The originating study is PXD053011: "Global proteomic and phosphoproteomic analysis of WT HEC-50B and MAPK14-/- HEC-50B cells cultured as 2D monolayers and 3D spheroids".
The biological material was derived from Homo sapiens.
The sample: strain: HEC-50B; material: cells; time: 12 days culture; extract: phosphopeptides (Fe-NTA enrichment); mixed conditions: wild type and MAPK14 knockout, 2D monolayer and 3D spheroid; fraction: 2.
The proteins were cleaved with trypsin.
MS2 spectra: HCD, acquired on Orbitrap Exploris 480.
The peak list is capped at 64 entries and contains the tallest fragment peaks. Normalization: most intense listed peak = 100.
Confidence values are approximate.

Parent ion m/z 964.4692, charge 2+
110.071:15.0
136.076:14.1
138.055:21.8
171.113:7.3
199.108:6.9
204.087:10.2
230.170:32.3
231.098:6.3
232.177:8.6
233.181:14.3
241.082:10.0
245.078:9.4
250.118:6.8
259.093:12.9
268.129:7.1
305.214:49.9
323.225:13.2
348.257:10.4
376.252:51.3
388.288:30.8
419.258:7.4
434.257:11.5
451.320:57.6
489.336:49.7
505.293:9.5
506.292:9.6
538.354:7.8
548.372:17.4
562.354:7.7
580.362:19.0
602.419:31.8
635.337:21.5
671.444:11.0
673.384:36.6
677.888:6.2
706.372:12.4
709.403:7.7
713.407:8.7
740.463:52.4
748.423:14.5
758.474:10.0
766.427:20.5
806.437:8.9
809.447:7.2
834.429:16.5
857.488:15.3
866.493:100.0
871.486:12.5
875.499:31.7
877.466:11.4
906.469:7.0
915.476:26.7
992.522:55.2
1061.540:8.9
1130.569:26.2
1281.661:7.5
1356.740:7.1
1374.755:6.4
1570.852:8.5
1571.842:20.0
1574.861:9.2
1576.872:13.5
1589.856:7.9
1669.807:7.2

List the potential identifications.
1. [TMTpro]-ALLS[Phospho]S[Phospho]PEGEEK[TMTpro], probability 0.99

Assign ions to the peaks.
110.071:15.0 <none>
136.076:14.1 <none>
138.055:21.8 <none>
171.113:7.3 <none>
199.108:6.9 <none>
204.087:10.2 <none>
230.170:32.3 <none>
231.098:6.3 <none>
232.177:8.6 <none>
233.181:14.3 <none>
241.082:10.0 <none>
245.078:9.4 <none>
250.118:6.8 <none>
259.093:12.9 <none>
268.129:7.1 <none>
305.214:49.9 <whole tag>
323.225:13.2 <none>
348.257:10.4 <a(1)>
376.252:51.3 <b(1)>
388.288:30.8 <none>
419.258:7.4 <none>
434.257:11.5 <none>
451.320:57.6 <y(1)>
489.336:49.7 <b(2)>
505.293:9.5 <none>
506.292:9.6 <none>
538.354:7.8 <none>
548.372:17.4 <none>
562.354:7.7 <y(2)-H2O>
580.362:19.0 <y(2)>
602.419:31.8 <b(3)>
635.337:21.5 <none>
671.444:11.0 <b(4)-H3PO4>
673.384:36.6 <none>
677.888:6.2 <none>
706.372:12.4 <none>
709.403:7.7 <y(3)>
713.407:8.7 <none>
740.463:52.4 <none>
748.423:14.5 <y(4)-H2O>
758.474:10.0 <none>
766.427:20.5 <y(4)>
806.437:8.9 <none>
809.447:7.2 <none>
834.429:16.5 <none>
857.488:15.3 <none>
866.493:100.0 <none>
871.486:12.5 <none>
875.499:31.7 <none>
877.466:11.4 <y(5)-H2O>
906.469:7.0 <none>
915.476:26.7 <prec-H3PO4++>
992.522:55.2 <y(6)>
1061.540:8.9 <y(7)-H3PO4>
1130.569:26.2 <none>
1281.661:7.5 <none>
1356.740:7.1 <none>
1374.755:6.4 <none>
1570.852:8.5 <none>
1571.842:20.0 <none>
1574.861:9.2 <none>
1576.872:13.5 <none>
1589.856:7.9 <none>
1669.807:7.2 <none>